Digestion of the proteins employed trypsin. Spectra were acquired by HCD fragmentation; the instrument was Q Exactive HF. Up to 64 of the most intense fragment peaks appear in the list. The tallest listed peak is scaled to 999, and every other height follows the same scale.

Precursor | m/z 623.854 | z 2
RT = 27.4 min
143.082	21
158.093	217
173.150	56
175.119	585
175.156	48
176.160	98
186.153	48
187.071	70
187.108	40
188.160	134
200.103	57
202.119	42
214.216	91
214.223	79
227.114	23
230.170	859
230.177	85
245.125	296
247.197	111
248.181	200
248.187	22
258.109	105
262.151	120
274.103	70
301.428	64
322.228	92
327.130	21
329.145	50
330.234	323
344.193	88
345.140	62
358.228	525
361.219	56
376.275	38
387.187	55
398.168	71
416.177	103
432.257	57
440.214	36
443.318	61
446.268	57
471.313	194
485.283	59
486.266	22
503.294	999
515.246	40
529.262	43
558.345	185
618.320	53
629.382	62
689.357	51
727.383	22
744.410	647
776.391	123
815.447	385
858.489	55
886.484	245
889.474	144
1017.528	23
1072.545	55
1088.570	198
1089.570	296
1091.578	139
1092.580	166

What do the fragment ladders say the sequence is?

From precursor m/z 623.854 and charge 2+, the neutral mass comes to 1245.693 Da.

y ions, from the C-terminus, starting at water plus a proton (19.018):
y1 175.119: +156.101 = R
y2 262.151: +87.032 = S
y3 361.219: +99.068 = V
y4 432.257: +71.038 = A
y5 503.294: +71.037 = A
y6 618.320: +115.026 = D
y7 689.357: +71.037 = A
y8 776.391: +87.034 = S
y9 889.474: +113.083 = L/I
Mass difference, last y ion to MH+: 357.23 = Q with the terminal +229.16

The b-ion series, read from the N-terminus, with a start of 1.007 (one proton):
b1 358.228: +357.221 = Q with the terminal +229.16
b2 471.313: +113.085 = L/I
b3 558.345: +87.032 = S
b4 629.382: +71.037 = A
b5 744.410: +115.028 = D
b6 815.447: +71.037 = A
b7 886.484: +71.037 = A
Beyond the last b ion, up to the whole peptide (MH+, less water): 342.21 = an unread stretch

Result: (tmt)-QLSADAAVSR, 1245.688 Da (calculated). The ladders do not distinguish L from I.

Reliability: 99%
Labelled peaks: 143.082 = int. AA; 158.093 = y1-NH3; 175.119 = y1; 187.071 = int. AD; 187.108 = int. VS; 230.170 = cleaved tag; 245.125 = y2-NH3; 258.109 = int. ADA; 262.151 = y2; 274.103 = int. SAD; 329.145 = int. ADAA; 330.234 = a1; 344.193 = y3-NH3; 345.140 = int. SADA; 358.228 = b1; 361.219 = y3; 387.187 = int. LSAD; 432.257 = y4; 443.318 = a2; 471.313 = b2; 485.283 = y5-H2O; 486.266 = y5-NH3; 503.294 = y5; 558.345 = b3; 618.320 = y6; 629.382 = b4; 689.357 = y7; 727.383 = b5-NH3; 744.410 = b5; 776.391 = y8; 815.447 = b6; 858.489 = a7; 886.484 = b7; 889.474 = y9